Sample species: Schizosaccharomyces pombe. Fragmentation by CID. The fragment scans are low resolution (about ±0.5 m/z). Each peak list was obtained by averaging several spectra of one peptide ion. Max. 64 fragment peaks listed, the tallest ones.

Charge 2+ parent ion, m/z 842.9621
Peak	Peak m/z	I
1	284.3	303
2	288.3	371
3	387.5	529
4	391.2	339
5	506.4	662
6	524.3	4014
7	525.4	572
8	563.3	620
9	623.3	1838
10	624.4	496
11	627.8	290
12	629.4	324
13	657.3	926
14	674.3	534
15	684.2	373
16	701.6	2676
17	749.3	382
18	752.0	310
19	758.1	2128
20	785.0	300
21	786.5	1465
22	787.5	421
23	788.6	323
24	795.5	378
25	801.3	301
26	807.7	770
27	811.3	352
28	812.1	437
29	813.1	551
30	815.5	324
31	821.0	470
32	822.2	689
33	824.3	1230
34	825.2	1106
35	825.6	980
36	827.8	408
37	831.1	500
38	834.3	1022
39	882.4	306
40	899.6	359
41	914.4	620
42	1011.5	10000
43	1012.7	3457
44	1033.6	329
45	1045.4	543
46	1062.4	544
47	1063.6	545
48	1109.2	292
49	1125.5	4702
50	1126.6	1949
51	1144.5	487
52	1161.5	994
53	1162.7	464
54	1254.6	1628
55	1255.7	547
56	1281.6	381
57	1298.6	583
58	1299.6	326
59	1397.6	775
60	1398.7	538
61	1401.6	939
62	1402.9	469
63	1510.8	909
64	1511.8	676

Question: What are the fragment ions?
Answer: y4 (524.3), y5 (623.3), y6 (786.5), y7 (914.4), y8 (1011.5), y9 (1125.5), y9++ (563.3), y10 (1254.6), y10++ (627.8), y11 (1401.6), y11++ (701.6), y12++ (758.1), b6 (674.3), b9 (1062.4), b10 (1161.5), b11 (1298.6), b12 (1397.6), b13 (1510.8), b6-NH3 (657.3), b8-NH3 (882.4), b9-NH3 (1045.4), b10-NH3 (1144.5), b11-NH3 (1281.6), y4 iso1 (525.4), y5 iso1 (624.4), y6 iso1 (787.5), y9 iso1 (1126.6), b10 iso1 (1162.7), y10 iso1 (1255.7), b11 iso1 (1299.6), b12 iso1 (1398.7), b13 iso1 (1511.8)

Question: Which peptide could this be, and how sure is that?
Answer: AVIFENPQYVHVLR
How sure: very strong

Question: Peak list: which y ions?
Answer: y4, y5, y6, y7, y8, y9, y10, y11 and y12.

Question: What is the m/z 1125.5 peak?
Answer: m/z 1125.5 represents y9, namely the last 9 residues (NPQYVHVLR), charge 1+.

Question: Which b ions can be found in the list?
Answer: b6, b9, b10, b11, b12 and b13.

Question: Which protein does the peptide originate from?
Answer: Peroxisomal biogenesis factor 11 (pex11, Q10333), residues 2 to 15.